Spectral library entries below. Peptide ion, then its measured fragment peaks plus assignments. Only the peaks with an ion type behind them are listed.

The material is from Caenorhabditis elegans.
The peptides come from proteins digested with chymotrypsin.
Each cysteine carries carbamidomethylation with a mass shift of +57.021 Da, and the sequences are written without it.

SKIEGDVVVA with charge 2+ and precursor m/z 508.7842
171.149 8 VV-CO internal
189.124 72 y2
198.124 3 b2-H2O
199.144 9 VV internal
215.103 2 DV internal
215.139 2 IE-CO internal
216.135 17 b2
243.134 5 IE internal
270.182 5 y3-H2O
272.125 8 GDV internal
284.088 2 EGD-H2O internal
300.156 2 IEG internal
301.224 2 a3
302.099 7 EGD internal
311.208 9 b3-H2O
314.171 2 DVV internal
329.219 12 b3
369.250 5 y4-H2O
371.193 8 GDVV internal
401.167 18 EGDV internal
415.183 10 IEGD internal
430.267 2 a4
440.251 3 b4-H2O
458.262 12 b4
515.283 6 b5
612.299 16 b6-H2O
630.310 51 b6
670.342 10 y7-H2O
701.383 25 a7
711.368 22 b7-H2O
729.379 100 b7
783.428 6 y8-H2O
800.453 15 a8
810.436 14 b8-H2O
828.447 55 b8
Certainty: very high

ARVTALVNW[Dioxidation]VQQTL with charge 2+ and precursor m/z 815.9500
215.139 11 y2-H2O
228.134 17 VQ internal
233.150 17 y2
257.124 18 QQ internal
333.121 15 NW[Dioxidation] internal
343.199 22 y3-H2O
471.256 15 y4-H2O
584.389 17 a6
612.385 70 b6
683.457 24 a7
711.453 71 b7
797.499 18 a8
825.497 87 b8
1025.548 25 b9-H2O
1043.566 100 b9
1114.641 26 a10
1142.636 63 b10
1242.700 35 a11
1270.695 32 b11
1370.758 15 a12
1398.755 17 b12
Certainty: high

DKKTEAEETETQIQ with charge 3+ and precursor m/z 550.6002
147.077 100 y1
173.092 4 EA-CO internal
183.077 2 EA-H2O internal
201.087 10 EA internal
212.103 6 TQ-H2O internal
226.119 11 b2-H2O
230.114 18 TQ internal
241.082 4 EE-H2O internal
244.130 7 b2
259.093 5 EE internal
260.161 30 y2
302.135 4 TEA internal
314.135 10 TET-H2O internal
330.130 5 EAE internal
332.146 4 TET internal
354.214 4 b3-H2O
372.225 6 b3
401.702 2 b7^2+
431.178 5 TEAE internal
455.262 2 b4-H2O
460.205 3 TETQ internal
473.273 6 b4
584.305 5 b5-H2O
602.316 9 b5
655.342 3 b6-H2O
673.353 12 b6
774.401 2 a7
784.385 8 b7-H2O
802.395 16 b7
903.445 9 a8
913.428 11 b8-H2O
931.438 27 b8
1004.494 4 a9
1014.476 27 b9-H2O
1032.486 29 b9
1133.536 8 a10
1143.519 17 b10-H2O
1161.529 32 b10
1244.568 24 b11-H2O
1262.577 6 b11
1372.625 6 b12-H2O
1390.634 11 b12
Certainty: very high

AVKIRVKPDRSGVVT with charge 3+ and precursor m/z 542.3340
143.118 31 a2
171.113 6 b2
219.135 5 y2
228.171 1 VK internal
384.273 2 RVK internal
412.293 1 b4
415.723 1 y8^2+
497.358 6 VKIR internal
568.395 4 b5
612.312 4 PDRSGV internal
618.360 6 y6
667.466 2 b6
694.933 2 b13-H2O^2+
733.387 2 y7
795.561 12 b7
830.439 25 y8
958.534 2 y9
1007.638 5 b9
1057.599 3 y10
1163.740 2 b10
1213.705 3 y11
1326.791 23 y12
1378.869 100 a13
1389.843 8 b13-NH3
1406.868 73 b13
1437.867 11 y13-NH3
1454.886 99 y13
1477.938 63 a14
1488.914 1 b14-NH3
1505.933 25 b14
1553.954 13 y14
Certainty: very high

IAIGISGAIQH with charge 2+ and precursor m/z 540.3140
110.071 12 H immonium
143.118 12 IG-CO internal
156.077 59 y1
157.134 75 a2
171.113 15 IG internal
173.129 3 IS-CO internal
183.113 9 IS-H2O internal
185.129 100 b2
201.124 6 IS internal
216.098 17 SGA internal
240.135 4 GIS-H2O internal
242.151 37 IQ internal
258.146 7 GIS internal
266.126 36 y2-H2O
284.136 37 y2
284.198 18 IGI internal
298.213 6 b3
327.240 16 a4
329.183 24 ISGA internal
355.235 26 b4
370.209 3 GAIQ internal
380.194 5 y3-NH3
397.220 21 y3
468.258 8 y4
525.280 29 y5
594.301 7 y6-H2O
612.312 90 y6
708.371 3 y7-NH3
725.396 16 y7
764.407 5 y8-H2O
782.418 85 y8
877.493 3 y9-H2O
895.502 21 y9
966.539 11 y10
Certainty: very high

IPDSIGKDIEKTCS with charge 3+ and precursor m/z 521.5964
133.043 7 C(cam) immonium
173.129 19 SI-CO internal
183.150 10 a2
185.092 29 PD-CO internal
186.124 32 GK internal
201.124 27 SI internal
203.067 5 DS internal
211.145 5 b2
213.087 56 PD internal
229.119 10 DI internal
240.135 20 EK-H2O internal
248.070 9 y2-H2O
258.145 10 EK internal
262.086 34 TC internal
266.081 54 y2
282.109 21 PDS-H2O internal
300.120 70 PDS internal
301.151 8 GKD internal
349.118 7 y3-H2O
359.193 7 EKT internal
367.129 23 y3
395.193 17 b4-H2O
414.236 11 IGKD internal
470.225 6 PDSIG internal
472.278 5 IEKT internal
495.224 38 y4
598.322 11 PDSIGK internal
606.257 12 y5-H2O
624.267 51 y5
737.350 24 y6
798.438 13 a8
826.431 14 b8
834.367 5 y7-H2O
852.378 50 y7
980.474 23 y8
1019.482 9 y9-H2O
1037.494 76 y9
1051.542 5 b10-NH3
1150.579 26 y10
1219.600 8 y11-H2O
1237.613 49 y11
1334.630 16 y12-H2O
1352.639 64 y12
1431.683 17 y13-H2O
1449.693 100 y13
Certainty: very high